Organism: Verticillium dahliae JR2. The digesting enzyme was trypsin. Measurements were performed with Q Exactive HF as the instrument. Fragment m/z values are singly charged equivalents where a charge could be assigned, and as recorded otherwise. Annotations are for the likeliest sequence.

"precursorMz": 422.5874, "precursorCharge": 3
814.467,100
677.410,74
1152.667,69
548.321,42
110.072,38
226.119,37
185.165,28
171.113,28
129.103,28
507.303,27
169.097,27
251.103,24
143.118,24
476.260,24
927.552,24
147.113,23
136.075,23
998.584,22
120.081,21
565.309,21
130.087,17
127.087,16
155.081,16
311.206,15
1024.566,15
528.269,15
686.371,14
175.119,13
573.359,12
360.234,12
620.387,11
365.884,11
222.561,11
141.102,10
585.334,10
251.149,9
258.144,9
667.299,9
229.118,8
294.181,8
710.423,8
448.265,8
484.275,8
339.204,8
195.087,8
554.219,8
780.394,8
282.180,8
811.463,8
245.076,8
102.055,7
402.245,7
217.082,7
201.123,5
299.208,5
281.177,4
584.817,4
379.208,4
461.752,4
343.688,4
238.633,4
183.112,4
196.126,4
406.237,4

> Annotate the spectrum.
[(110.072, "imm(H)"), (120.081, "imm(F)"), (127.087, "int(GP-CO)"), (129.103, "y1-H2O"), (130.087, "y1-NH3"), (141.102, "int(PA-CO)"), (143.118, "a2"), (147.113, "y1"), (155.081, "int(GP)"), (169.097, "int(PA)"), (171.113, "b2"), (195.087, "int(HG)"), (226.119, "int(GPA)"), (251.149, "int(LH)"), (282.180, "int(PAL)"), (311.206, "a4"), (339.204, "b4"), (360.234, "y3"), (365.884, "y10+++"), (379.208, "int(ALHG)"), (476.260, "int(PALHG)"), (507.303, "y4"), (548.321, "y10++"), (620.387, "y5"), (677.410, "y6"), (814.467, "y7"), (927.552, "y8"), (998.584, "y9"), (1152.667, "y11")]

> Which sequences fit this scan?
IGPALHGLFGRK
Probability correct: 99%
Other candidates: none found